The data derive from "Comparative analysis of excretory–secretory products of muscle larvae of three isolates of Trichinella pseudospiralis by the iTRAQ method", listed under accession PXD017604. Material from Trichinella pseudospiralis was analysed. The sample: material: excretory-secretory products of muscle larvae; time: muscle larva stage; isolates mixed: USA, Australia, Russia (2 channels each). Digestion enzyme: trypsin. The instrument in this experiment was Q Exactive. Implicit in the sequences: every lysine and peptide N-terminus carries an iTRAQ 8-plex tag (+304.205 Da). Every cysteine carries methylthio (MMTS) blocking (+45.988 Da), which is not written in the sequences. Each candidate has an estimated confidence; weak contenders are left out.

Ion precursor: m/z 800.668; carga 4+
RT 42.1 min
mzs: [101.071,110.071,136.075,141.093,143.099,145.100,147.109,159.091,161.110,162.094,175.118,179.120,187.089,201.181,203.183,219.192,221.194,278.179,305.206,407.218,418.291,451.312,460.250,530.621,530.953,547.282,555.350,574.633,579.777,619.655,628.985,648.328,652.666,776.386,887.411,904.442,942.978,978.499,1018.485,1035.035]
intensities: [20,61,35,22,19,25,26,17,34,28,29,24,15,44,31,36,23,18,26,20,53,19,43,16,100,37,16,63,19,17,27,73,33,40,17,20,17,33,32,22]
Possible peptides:
  LHEETEDKMYALLNQQTSPSTR (99%)
Modified residues: only the fixed ones
Molecular formula: C123[13C]14H223N37[15N]2O46S
Explained intensity: 66%
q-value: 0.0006
Residues whose order the peaks leave open: T5-D7, P19-T21
What each peak is: 175.12 = y1 | 460.25 = y4 | 547.28 = y5 | 648.33 = y6 | 776.39 = y7 | 904.44 = y8 | 1018.49 = y9 | 418.29 = b1 | 555.35 = b2 | 278.18 = b2^2 | 407.22 = b4^2 | 579.78 = b7^2 | 530.95 = b8^3 | 574.63 = b9^3 | 942.98 = b10^2 | 628.99 = b10^3 | 978.50 = b11^2 | 652.67 = b11^3 | 1035.04 = b12^2 | 887.41 = y8-NH3 | 101.07 = imm. Q | 110.07 = imm. H | 136.08 = imm. Y